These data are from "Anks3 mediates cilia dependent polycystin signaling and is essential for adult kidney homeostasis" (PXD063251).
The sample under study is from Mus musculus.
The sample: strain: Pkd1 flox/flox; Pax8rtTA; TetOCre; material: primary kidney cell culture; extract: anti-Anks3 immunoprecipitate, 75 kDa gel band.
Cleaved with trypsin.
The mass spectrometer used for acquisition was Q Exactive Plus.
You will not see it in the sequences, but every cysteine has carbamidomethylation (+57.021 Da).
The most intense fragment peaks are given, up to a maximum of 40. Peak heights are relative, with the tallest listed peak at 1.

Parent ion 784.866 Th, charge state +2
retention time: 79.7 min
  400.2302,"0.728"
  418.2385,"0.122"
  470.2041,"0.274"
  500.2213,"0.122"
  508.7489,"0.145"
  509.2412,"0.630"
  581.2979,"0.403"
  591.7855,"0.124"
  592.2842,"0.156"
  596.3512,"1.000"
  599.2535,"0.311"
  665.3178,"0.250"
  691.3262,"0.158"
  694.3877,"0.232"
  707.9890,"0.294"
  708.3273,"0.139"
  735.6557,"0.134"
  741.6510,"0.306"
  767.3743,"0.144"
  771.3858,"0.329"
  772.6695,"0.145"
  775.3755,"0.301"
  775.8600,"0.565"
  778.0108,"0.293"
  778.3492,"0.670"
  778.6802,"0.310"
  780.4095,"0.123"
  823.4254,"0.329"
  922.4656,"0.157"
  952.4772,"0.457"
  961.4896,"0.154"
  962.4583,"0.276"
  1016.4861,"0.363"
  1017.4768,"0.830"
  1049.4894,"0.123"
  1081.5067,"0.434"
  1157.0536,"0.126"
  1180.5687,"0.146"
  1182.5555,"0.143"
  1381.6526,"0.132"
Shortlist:
1. [-17.0265]-QQFTEEEIYKDR - 99%
PTMs: cyclisation to pyroglutamate on the N-terminus
Molecular formula: C69H101N17O25
Intensity explained: 37%
Bonds covered: 8 of 11
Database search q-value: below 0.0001
Protein: RNA polymerase II-associated factor 1 homolog (Paf1, Q8K2T8)
Residues: 161-172
Protein's organism: Mus musculus
Order taken from the database: Q1-Q2, K10-R12
Annotation:
  400.2302,"0.728" <y3-18>
  418.2385,"0.122" <y3>
  470.2041,"0.274" <b4-18>
  500.2213,"0.122" <unknown>
  508.7489,"0.145" <unknown>
  509.2412,"0.630" <unknown>
  581.2979,"0.403" <y4>
  591.7855,"0.124" <y9^2+>
  592.2842,"0.156" <y9^2+ isotope>
  596.3512,"1.000" <unknown>
  599.2535,"0.311" <b5-18>
  665.3178,"0.250" <y10^2+>
  691.3262,"0.158" <unknown>
  694.3877,"0.232" <y5>
  707.9890,"0.294" <unknown>
  708.3273,"0.139" <unknown>
  735.6557,"0.134" <unknown>
  741.6510,"0.306" <unknown>
  767.3743,"0.144" <unknown>
  771.3858,"0.329" <unknown>
  772.6695,"0.145" <unknown>
  775.3755,"0.301" <unknown>
  775.8600,"0.565" <precursor-18^2+>
  778.0108,"0.293" <unknown>
  778.3492,"0.670" <unknown>
  778.6802,"0.310" <unknown>
  780.4095,"0.123" <unknown>
  823.4254,"0.329" <y6>
  922.4656,"0.157" <unknown>
  952.4772,"0.457" <y7>
  961.4896,"0.154" <unknown>
  962.4583,"0.276" <unknown>
  1016.4861,"0.363" <unknown>
  1017.4768,"0.830" <unknown>
  1049.4894,"0.123" <unknown>
  1081.5067,"0.434" <y8>
  1157.0536,"0.126" <unknown>
  1180.5687,"0.146" <unknown>
  1182.5555,"0.143" <y9>
  1381.6526,"0.132" <unknown>